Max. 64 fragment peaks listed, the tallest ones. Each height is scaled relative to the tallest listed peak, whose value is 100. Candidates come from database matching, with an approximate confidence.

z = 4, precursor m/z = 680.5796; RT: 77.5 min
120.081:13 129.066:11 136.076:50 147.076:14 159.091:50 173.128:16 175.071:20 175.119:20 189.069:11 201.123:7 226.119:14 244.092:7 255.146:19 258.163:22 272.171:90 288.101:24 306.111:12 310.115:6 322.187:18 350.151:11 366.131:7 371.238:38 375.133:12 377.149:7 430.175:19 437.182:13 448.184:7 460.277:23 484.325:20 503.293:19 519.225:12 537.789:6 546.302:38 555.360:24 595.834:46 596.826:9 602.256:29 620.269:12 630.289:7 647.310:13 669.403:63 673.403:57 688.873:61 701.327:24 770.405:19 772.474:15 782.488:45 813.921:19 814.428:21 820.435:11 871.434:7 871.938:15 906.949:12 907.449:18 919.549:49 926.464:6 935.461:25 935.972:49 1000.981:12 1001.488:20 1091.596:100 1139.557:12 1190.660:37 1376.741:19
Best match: SSMAAATVMGADSYWVGDHLNALVPR
Assignment confidence: very strong
Mods: none
Formula: C118H183N33O37S2
Calculated monoisotopic mass: 2718.2894 Da
Mass error: -0.0 ppm
Backbone bonds with an ion: 23 of 25
From protein: Phthiodiolone/phenolphthiodiolone dimycocerosates ketoreductase (Rv2951c, P9WIB7)
Protein positions: 25-50
Protein's organism: Mycobacterium tuberculosis
Identified fragments: y10 (1091.596) | y2 (272.171) | y6 (669.403) | y12++ (688.873) | imm. W (159.091) | imm. Y (136.076) | y8 (919.549) | y17++ isotope (935.972) | y11++ (595.834) | y7 (782.488) | y10++ (546.302) | y3 (371.238) | y11 (1190.660) | b7-H2O (602.256) | y17++ (935.461) | b3-H2O (288.101) | y5 (555.360) | b8-H2O (701.327) | y8++ (460.277) | y14++ isotope (814.428) | y4 (484.325) | b2 (175.071) | y1 (175.119) | y18++ isotope (1001.488) | y12 (1376.741) | y13++ (770.405) | b5-H2O (430.175) | y2-NH3 (255.146) | y14++ (813.921) | y16++ isotope (907.449) | internal-TV-CO (173.128) | y15++ isotope (871.938) | a2 (147.076) | internal-SYW (437.182) | internal-MGAD (375.133) | b7 (620.269) | b6 (519.225) | b3 (306.111) | y18++ (1000.981) | y16++ (906.949) | internal-GA (129.066) | internal-YW (350.151) | internal-MG (189.069) | internal-TV (201.123) | y15++ (871.434) | b5 (448.184) | internal-GAD (244.092) | internal-DSY (366.131) | b4 (377.149) | y17-H2O++ (926.464) | internal-GDH (310.115) | y10-NH3++ (537.789)

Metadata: The biological source of the sample is Mycobacterium tuberculosis TBR27. Sample conditions: material: inner membrane domain fraction; medium: Middlebrook 7H9 with OADC. Digestion was done with trypsin. Data acquired on Q Exactive.